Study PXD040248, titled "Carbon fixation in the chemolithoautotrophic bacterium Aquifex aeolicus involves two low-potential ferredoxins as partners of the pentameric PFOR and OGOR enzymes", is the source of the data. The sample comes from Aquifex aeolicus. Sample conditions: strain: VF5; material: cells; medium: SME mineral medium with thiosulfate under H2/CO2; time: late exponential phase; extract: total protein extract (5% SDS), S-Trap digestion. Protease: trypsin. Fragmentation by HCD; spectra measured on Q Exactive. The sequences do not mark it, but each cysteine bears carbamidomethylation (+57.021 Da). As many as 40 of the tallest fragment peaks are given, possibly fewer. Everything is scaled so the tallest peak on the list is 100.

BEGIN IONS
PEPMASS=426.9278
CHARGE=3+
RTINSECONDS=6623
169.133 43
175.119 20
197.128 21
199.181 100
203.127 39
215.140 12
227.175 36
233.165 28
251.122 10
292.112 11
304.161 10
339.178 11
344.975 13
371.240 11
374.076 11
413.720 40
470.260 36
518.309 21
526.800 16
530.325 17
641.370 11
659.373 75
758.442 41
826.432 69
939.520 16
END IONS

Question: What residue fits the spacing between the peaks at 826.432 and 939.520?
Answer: Here the gap is 113.088, a match for leucine or isoleucine (L/I) with its residue mass of 113.084.

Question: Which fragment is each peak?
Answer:
mz,ion
175.119,y1
371.240,y3
518.309,y4
826.432,y8
413.720,y8++
939.520,y9
470.260,y9++
526.800,y10++
227.175,b2
199.181,a2
169.133,internal-PV-CO
197.128,internal-PV

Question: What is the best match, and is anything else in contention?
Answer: LILLGGGHFPVR
Match confidence: 0.99
Close rivals: nothing close